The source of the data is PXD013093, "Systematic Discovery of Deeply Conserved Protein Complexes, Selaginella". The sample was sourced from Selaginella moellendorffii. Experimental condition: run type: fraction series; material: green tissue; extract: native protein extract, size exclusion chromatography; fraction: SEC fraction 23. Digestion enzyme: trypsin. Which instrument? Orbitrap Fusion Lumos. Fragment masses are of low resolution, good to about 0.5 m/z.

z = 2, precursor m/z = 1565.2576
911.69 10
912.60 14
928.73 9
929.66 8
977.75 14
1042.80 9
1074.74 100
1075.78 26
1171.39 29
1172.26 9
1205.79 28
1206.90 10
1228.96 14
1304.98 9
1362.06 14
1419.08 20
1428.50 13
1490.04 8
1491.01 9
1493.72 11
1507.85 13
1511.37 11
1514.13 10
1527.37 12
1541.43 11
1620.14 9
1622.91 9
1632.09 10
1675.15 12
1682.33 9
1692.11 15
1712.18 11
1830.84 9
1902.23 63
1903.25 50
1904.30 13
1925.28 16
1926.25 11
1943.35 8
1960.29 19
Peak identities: b9-H2O at 911.69 | b9-NH3 at 912.60 | y8 at 977.75 | b10 at 1042.80 | y9 at 1074.74 | y9+i at 1075.78 | y10 at 1205.79 | y10+i at 1206.90 | b12 at 1228.96 | y11 at 1304.98 | y12 at 1362.06 | y13 at 1419.08 | y14 at 1490.04 | y14+i at 1491.01 | y16-NH3 at 1675.15 | y16 at 1692.11 | b17 at 1712.18 | y18 at 1902.23 | y18+i at 1903.25 | b20 at 1925.28 | b20+i at 1926.25
Likeliest peptide: EGPENIAAFIGEPLMAAGGVMPPPATYWDK
Reliability: fairly high
Modified residues: none | Molecular formula: C143H213N33O42S2 | Calculated monoisotopic mass: 3128.4987 Da | Mass error: +0.6 ppm | Share of listed intensity explained: 67% | Bond coverage: 10 of 29 | Observed mass: 3128.501 Da | Residues the ladder does not order: E1-I10, G11-E12, P13-L14, M15-A16, P23-K30